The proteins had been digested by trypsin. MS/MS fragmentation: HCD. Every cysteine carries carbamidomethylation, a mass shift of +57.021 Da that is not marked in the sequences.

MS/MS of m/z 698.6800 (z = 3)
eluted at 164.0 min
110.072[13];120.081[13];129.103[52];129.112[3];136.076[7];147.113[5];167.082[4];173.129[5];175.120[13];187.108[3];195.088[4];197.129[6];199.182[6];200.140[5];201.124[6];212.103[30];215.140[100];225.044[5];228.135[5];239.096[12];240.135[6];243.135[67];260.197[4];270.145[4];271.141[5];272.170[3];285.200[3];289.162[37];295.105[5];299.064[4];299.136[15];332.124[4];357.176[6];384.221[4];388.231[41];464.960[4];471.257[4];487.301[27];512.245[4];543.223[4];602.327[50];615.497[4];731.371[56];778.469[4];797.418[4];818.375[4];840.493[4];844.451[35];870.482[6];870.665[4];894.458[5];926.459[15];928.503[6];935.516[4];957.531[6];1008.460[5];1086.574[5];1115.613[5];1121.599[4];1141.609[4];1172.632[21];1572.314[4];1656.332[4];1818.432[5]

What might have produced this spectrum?
LEPNSPM(+15.99)HGGTLLEDVVGGR (confidence 0.99)

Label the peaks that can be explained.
{"Imm-H": 110.072, "y1": 175.120, "HG internal": 195.088, "PN internal": 212.103, "a2": 215.140, "b2": 243.135, "y3": 289.162, "PNS internal": 299.136, "y4": 388.231, "y5": 487.301, "PNSPM(+15.99) internal": 543.223, "y6": 602.327, "y7": 731.371, "y8": 844.451, "y18-CH4SO 2+": 894.458, "y18 2+": 926.459, "y9": 957.531, "y11": 1115.613, "y12": 1172.632}

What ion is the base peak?
The annotation at m/z 215.140 is a2, which stands for the first 2 residues (LE), charge 1+, minus CO.

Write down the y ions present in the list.
y1, y3, y4, y5, y6, y7, y8, y9, y11, y12 and y18.